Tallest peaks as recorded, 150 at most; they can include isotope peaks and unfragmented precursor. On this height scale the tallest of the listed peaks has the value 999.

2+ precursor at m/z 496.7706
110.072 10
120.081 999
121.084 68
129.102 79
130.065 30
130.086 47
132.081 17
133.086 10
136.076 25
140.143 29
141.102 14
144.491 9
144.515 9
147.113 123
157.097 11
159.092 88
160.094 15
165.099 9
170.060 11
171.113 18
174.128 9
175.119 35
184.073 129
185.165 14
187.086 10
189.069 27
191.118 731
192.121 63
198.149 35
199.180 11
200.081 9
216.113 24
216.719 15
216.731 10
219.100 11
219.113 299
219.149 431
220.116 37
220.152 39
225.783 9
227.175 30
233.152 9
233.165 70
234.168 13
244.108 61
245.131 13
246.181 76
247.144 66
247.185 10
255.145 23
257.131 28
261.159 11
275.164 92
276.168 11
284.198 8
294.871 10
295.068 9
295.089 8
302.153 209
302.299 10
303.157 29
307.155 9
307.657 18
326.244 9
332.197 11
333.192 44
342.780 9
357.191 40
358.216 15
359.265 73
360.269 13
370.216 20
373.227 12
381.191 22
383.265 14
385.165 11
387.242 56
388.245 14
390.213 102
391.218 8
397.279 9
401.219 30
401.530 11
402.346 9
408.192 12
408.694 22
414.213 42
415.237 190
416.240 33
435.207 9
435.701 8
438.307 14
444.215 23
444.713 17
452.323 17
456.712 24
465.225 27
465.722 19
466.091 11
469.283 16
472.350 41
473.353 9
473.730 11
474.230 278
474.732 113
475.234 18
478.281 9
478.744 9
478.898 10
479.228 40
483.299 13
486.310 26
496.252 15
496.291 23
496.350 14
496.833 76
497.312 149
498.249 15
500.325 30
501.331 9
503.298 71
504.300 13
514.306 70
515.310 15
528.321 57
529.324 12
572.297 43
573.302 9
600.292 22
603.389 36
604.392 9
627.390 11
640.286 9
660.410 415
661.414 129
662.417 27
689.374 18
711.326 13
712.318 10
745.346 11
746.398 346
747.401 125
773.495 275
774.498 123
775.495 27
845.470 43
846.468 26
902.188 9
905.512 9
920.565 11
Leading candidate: FVGWLGWK
Certainty: 0.99
Runners-up: none in contention
PTMs: none | Chemical formula: C52H69N11O9 | Calculated monoisotopic mass: 991.5280 Da | Precursor error: -1.3 ppm | Bond coverage: 7 of 7 | Taxon: Phaffia rhodozyma | Measured neutral mass: 991.527 Da
Labelled peaks: y1 147.113, y2 333.192, y3 390.213, y4 503.298, y5 689.374, y6 746.398, y7 845.470, b2 247.144, y1-18 129.102, y1-17 130.086, a2 219.149, internal-GWL 357.191, internal-GWLG 414.213, imm F 120.081, imm W 159.092, imm F 13C 121.084, imm W 13C 160.094, a2 13C 220.152, y3 13C 391.218, y4 13C 504.300, y6 13C 747.401, y7 13C 846.468
Further peaks fit a co-eluting peptide: AFIGMLLVK/2 at m/z 496.30, with b2 219.113, y2 246.181, b3 332.197, y3 359.265, y4 472.350, y5 603.389, y6 660.410, y7 773.495, y8 920.565

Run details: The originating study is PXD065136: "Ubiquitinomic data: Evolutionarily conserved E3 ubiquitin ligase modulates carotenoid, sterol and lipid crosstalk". Sample: Phaffia rhodozyma. Recorded for this sample: strain: CBS 6938; genotype: wild type; material: cells; time: 12 h culture; extract: K-ε-GG ubiquitin remnant peptide enrichment. Protease used: trypsin. Instrument = Q Exactive HF-X; fragmentation = HCD.